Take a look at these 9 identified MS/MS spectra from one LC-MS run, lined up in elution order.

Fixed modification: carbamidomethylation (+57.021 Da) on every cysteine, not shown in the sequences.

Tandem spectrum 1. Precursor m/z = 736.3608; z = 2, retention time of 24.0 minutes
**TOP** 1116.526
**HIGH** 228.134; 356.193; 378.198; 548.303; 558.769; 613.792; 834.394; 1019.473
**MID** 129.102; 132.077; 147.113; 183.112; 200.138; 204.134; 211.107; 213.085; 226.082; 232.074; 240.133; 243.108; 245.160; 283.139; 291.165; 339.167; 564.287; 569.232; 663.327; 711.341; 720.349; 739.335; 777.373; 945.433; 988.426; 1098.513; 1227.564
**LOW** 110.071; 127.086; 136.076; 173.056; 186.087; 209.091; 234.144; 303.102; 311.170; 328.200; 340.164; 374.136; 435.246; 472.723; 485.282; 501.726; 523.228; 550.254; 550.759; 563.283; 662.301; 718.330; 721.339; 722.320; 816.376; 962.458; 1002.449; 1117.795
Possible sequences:
#1 INQPGQGGGDGISSGK (almost certain, 99%)
Peak labels: 147.113 -> y1 | 204.134 -> y2 | 291.165 -> y3 | 378.198 -> y4 | 548.303 -> y6 | 663.327 -> y7 | 720.349 -> y8 | 777.373 -> y9 | 834.394 -> y10 | 962.458 -> y11 | 1019.473 -> y12 | 1116.526 -> y13 | 558.769 -> y13++ | 228.134 -> b2 | 356.193 -> b3 | 129.102 -> y1-H2O | 816.376 -> y10-H2O | 945.433 -> y11-NH3 | 472.723 -> y11-H2O++ | 1002.449 -> y12-NH3 | 501.726 -> y12-NH3++ | 1098.513 -> y13-H2O | 550.254 -> y13-NH3++ | 1227.564 -> y14-NH3 | 613.792 -> y14-H2O++ | 211.107 -> b2-NH3 | 339.167 -> b3-NH3 | 200.138 -> a2 | 328.200 -> a3 | 173.056 -> internal GD | 186.087 -> internal GQ | 243.108 -> internal NQ | 283.139 -> internal QPG | 550.759 -> y13-NH3++ isotope

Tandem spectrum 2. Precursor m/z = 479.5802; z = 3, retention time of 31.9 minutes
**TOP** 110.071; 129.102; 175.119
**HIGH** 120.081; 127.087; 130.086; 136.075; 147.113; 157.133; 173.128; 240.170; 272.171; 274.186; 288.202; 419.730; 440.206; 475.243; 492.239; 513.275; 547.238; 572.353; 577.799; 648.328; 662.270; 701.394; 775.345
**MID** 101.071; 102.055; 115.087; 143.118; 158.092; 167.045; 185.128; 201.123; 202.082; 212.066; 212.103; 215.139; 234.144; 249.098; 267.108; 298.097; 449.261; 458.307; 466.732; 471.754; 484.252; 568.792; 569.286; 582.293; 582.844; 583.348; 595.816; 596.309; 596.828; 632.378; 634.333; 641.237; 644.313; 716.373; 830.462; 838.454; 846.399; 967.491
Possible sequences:
#1 NNQLEHENGILR (almost certain, 99%)
Peak labels: 175.119 -> y1 | 288.202 -> y2 | 458.307 -> y4 | 572.353 -> y5 | 701.394 -> y6 | 838.454 -> y7 | 419.730 -> y7++ | 967.491 -> y8 | 484.252 -> y8++ | 158.092 -> y1-NH3 | 475.243 -> y8-H2O++ | 595.816 -> y10-H2O++ | 596.309 -> y10-NH3++ | 212.066 -> b2-NH3 | 101.071 -> Q immonium | 102.055 -> E immonium | 110.071 -> H immonium

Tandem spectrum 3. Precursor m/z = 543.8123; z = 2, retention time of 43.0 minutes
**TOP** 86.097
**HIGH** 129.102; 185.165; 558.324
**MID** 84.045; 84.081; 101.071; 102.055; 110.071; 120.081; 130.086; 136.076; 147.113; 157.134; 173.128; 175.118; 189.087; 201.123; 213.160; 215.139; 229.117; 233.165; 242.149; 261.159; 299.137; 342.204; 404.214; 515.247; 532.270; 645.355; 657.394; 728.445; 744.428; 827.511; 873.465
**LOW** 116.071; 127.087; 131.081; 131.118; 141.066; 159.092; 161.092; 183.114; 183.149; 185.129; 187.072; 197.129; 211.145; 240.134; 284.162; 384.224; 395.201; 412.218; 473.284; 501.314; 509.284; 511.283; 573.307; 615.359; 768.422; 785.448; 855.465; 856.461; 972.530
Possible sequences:
#1 TSLQVPSNIK (almost certain, 99%)
Peak labels: 147.113 -> y1 | 558.324 -> y5 | 657.394 -> y6 | 785.448 -> y7 | 189.087 -> b2 | 129.102 -> y1-H2O | 130.086 -> y1-NH3 | 768.422 -> y7-NH3 | 384.224 -> y7-H2O++ | 284.162 -> b3-H2O | 412.218 -> b4-H2O | 511.283 -> b5-H2O | 161.092 -> a2 | 299.137 -> internal PSN | 84.045 -> Q-NH3 immonium | 84.081 -> K-NH3 immonium | 86.097 -> L/I immonium | 101.071 -> Q immonium

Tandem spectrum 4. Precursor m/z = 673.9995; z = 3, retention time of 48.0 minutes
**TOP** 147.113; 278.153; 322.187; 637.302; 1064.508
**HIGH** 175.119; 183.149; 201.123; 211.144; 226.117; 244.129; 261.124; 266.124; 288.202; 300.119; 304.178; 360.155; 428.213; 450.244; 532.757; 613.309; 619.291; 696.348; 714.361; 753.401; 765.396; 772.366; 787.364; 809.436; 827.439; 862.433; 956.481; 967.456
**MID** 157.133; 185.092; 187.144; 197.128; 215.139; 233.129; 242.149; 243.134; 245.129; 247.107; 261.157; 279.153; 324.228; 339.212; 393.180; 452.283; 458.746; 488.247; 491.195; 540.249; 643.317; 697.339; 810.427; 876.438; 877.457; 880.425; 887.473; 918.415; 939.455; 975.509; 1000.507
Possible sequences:
#1 ALHQYTLEPSDKPFDMK (almost certain, 99%)
Peak labels: 147.113 -> y1 | 278.153 -> y2 | 393.180 -> y3 | 540.249 -> y4 | 637.302 -> y5 | 765.396 -> y6 | 880.425 -> y7 | 967.456 -> y8 | 1064.508 -> y9 | 532.757 -> y9++ | 322.187 -> b3 | 450.244 -> b4 | 613.309 -> b5 | 714.361 -> b6 | 827.439 -> b7 | 956.481 -> b8 | 261.124 -> y2-NH3 | 619.291 -> y5-H2O | 304.178 -> b3-H2O | 696.348 -> b6-H2O | 809.436 -> b7-H2O | 939.455 -> b8-NH3 | 157.133 -> a2 | 185.092 -> internal PS | 187.144 -> internal TL-CO | 197.128 -> internal TL-H2O | 215.139 -> internal TL | 243.134 -> internal LE | 244.129 -> internal DK | 245.129 -> internal PF | 266.124 -> internal HQ | 300.119 -> internal PSD | 360.155 -> internal PFD | 428.213 -> internal PSDK | 488.247 -> internal DKPF | 491.195 -> internal PFDM

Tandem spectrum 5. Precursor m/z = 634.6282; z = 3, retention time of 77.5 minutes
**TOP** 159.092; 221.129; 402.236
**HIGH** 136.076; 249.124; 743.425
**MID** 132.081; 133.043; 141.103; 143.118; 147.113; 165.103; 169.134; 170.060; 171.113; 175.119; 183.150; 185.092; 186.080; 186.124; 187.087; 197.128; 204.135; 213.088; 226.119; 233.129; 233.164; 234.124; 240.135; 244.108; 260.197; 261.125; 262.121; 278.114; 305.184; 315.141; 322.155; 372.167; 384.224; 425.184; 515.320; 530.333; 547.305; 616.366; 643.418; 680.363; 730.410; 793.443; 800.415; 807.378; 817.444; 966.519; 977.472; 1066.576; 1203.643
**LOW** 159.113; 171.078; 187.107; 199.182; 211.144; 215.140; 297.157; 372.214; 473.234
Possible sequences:
#1 AGWWYNFCSNTLPTGK (almost certain, 99%)
Peak labels: 147.113 -> y1 | 204.135 -> y2 | 305.184 -> y3 | 402.236 -> y4 | 515.320 -> y5 | 616.366 -> y6 | 730.410 -> y7 | 817.444 -> y8 | 977.472 -> y9 | 186.124 -> y2-H2O | 187.107 -> y2-NH3 | 384.224 -> y4-H2O | 800.415 -> y8-NH3 | 183.150 -> internal LP-CO | 197.128 -> internal TL-H2O | 211.144 -> internal LP | 215.140 -> internal TL | 234.124 -> internal NF-CO | 244.108 -> internal GW | 262.121 -> internal NF | 278.114 -> internal YN | 425.184 -> internal YNF | 133.043 -> C(cam) immonium | 136.076 -> Y immonium | 159.092 -> W immonium

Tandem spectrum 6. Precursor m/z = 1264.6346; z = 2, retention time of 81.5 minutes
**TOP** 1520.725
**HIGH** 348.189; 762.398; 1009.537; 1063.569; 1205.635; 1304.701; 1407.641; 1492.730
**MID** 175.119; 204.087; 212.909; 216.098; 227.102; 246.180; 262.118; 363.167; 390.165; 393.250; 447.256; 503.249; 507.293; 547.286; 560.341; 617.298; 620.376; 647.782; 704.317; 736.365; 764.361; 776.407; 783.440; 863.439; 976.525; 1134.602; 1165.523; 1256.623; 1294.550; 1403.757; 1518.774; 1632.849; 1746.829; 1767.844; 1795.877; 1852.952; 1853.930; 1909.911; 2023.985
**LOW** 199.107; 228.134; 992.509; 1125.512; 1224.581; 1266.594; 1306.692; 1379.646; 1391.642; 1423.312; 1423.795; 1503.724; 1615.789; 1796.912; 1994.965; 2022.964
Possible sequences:
#1 AITNFEGYNDVVAASLSSELVGGSK (almost certain, 99%)
Peak labels: 348.189 -> y4 | 447.256 -> y5 | 560.341 -> y6 | 776.407 -> y8 | 863.439 -> y9 | 976.525 -> y10 | 1063.569 -> y11 | 1134.602 -> y12 | 1205.635 -> y13 | 1304.701 -> y14 | 1403.757 -> y15 | 1518.774 -> y16 | 1632.849 -> y17 | 1795.877 -> y18 | 1852.952 -> y19 | 547.286 -> b5 | 1615.789 -> y17-NH3 | 363.167 -> internal TNF
Likely interfering peptide: RVFIMDNCEELIPEYLNFVK [z=2] - 246.180 -> y2 | 393.250 -> y3 | 507.293 -> y4 | 620.376 -> y5 | 762.398 -> b6 | 783.440 -> y6 | 1009.537 -> y8 | 1294.550 -> b10 | 1407.641 -> b11 | 1520.725 -> b12 | 2022.964 -> b16

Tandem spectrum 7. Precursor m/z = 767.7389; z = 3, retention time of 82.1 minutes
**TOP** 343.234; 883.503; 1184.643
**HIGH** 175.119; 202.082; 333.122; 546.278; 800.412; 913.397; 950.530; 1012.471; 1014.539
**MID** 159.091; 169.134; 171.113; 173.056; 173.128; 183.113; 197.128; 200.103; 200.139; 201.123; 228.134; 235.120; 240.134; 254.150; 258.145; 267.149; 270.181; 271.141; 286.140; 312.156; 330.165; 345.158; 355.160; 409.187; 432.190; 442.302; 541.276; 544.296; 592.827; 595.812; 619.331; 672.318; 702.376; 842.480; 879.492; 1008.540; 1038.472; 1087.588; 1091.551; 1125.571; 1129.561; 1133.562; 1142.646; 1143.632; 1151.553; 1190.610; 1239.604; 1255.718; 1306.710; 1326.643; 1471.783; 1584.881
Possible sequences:
#1 DGISNMVISEIKMPTGWVPVK (almost certain, 99%)
Peak labels: 343.234 -> y3 | 442.302 -> y4 | 883.503 -> y8 | 1014.539 -> y9 | 1142.646 -> y10 | 1255.718 -> y11 | 1471.783 -> y13 | 1584.881 -> y14 | 842.480 -> y15++ | 1008.540 -> y18++ | 173.056 -> b2 | 286.140 -> b3 | 355.160 -> b4-H2O | 258.145 -> a3 | 312.156 -> internal ISE-H2O | 330.165 -> internal ISE | 333.122 -> internal SNM | 345.158 -> internal NMV | 432.190 -> internal SNMV | 541.276 -> internal PTGWV | 159.091 -> W immonium

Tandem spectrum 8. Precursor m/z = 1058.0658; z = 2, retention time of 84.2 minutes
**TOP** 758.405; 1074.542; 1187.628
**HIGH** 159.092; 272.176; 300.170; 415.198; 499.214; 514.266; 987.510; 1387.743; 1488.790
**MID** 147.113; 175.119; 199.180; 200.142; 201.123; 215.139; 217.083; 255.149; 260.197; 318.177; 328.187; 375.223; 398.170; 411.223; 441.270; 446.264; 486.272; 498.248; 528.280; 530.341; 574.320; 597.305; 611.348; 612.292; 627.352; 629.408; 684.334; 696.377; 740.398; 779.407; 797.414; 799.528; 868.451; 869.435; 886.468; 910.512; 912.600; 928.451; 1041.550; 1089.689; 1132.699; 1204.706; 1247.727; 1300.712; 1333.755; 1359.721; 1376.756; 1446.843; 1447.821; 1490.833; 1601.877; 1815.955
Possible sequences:
#1 WIDVLTSIISTQPSQADIK (almost certain, 99%)
Peak labels: 147.113 -> y1 | 260.197 -> y2 | 375.223 -> y3 | 446.264 -> y4 | 574.320 -> y5 | 758.405 -> y7 | 886.468 -> y8 | 987.510 -> y9 | 1074.542 -> y10 | 1187.628 -> y11 | 1300.712 -> y12 | 1387.743 -> y13 | 1488.790 -> y14 | 1601.877 -> y15 | 1815.955 -> y17 | 300.170 -> b2 | 415.198 -> b3 | 514.266 -> b4 | 627.352 -> b5 | 740.398 -> y7-H2O | 868.451 -> y8-H2O | 869.435 -> y8-NH3 | 797.414 -> b7-H2O | 910.512 -> b8-H2O | 272.176 -> a2 | 486.272 -> a4 | 201.123 -> internal SI | 215.139 -> internal LT | 328.187 -> internal IDV | 441.270 -> internal IDVL | 499.214 -> internal PSQAD | 159.092 -> W immonium

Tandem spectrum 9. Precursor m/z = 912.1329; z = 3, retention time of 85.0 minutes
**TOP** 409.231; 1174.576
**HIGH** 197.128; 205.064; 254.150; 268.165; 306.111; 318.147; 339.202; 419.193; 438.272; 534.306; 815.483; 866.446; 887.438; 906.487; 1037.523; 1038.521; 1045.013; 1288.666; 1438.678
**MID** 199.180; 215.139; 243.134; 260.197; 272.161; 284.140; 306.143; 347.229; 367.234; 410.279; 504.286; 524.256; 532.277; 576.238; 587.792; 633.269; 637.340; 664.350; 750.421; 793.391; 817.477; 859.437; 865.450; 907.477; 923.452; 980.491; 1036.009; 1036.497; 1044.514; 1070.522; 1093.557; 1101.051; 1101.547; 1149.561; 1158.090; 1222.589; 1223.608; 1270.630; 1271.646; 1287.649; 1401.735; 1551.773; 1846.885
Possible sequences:
#1 APVAVPWYEGILSEEDLDIIDPHR (almost certain, 99%)
Peak labels: 409.231 -> y3 | 524.256 -> y4 | 637.340 -> y5 | 750.421 -> y6 | 865.450 -> y7 | 1093.557 -> y9 | 1222.589 -> y10 | 1438.678 -> y12 | 1551.773 -> y13 | 268.165 -> b3 | 339.202 -> b4 | 438.272 -> b5 | 1070.522 -> b10 | 866.446 -> b8-H2O | 1271.646 -> b23-H2O++ | 367.234 -> internal PVAV | 633.269 -> internal PWYEG

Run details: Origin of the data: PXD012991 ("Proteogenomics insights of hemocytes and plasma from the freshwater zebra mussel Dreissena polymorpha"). Species of origin: Dreissena polymorpha. Protease used: trypsin. Instrument for these spectra: Q Exactive.